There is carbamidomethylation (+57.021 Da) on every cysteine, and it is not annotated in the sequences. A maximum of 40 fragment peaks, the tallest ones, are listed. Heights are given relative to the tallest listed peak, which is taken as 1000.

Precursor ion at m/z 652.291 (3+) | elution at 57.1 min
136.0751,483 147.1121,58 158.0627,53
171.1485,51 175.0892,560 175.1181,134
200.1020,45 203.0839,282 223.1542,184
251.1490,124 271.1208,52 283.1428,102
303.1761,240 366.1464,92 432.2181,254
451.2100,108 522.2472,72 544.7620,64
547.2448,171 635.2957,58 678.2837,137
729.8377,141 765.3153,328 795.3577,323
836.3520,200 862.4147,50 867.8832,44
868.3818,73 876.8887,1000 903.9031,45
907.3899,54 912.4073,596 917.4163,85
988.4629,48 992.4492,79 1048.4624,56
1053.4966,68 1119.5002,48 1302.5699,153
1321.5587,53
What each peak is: 175.1181 = y1; 303.1761 = y2; 432.2181 = y3; 547.2448 = y4; 678.2837 = y5; 765.3153 = y6; 836.3520 = y7; 907.3899 = y8; 1302.5699 = y13; 729.8377 = y14^2; 795.3577 = y15^2; 876.8887 = y16^2; 912.4073 = y17^2; 203.0839 = b2; 366.1464 = b3; 1048.4624 = b10; 1119.5002 = b11; 867.8832 = y16-18^2; 868.3818 = y16-17^2; 175.0892 = a2; 451.2100 = YMR internal; 522.2472 = AYMR internal; 136.0751 = imm Y
Match: MAYMRPPGGSAASMDEQR, near certain, 99%
Modified residues: none
Calculated mass: 1953.8495 Da
Share of listed intensity explained: 82%
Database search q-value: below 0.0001
Protein match: Vigilin (HDLBP, A0A671VJ82)
Organism: Sparus aurata
Order not fixed by the main ion series: P6-S10

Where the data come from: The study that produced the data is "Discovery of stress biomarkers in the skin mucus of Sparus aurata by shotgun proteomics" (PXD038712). The sample comes from Sparus aurata. Sample conditions: material: skin mucus; treatment: hypoxia. The peptides result from digestion with trypsin. MS/MS acquired on Q Exactive.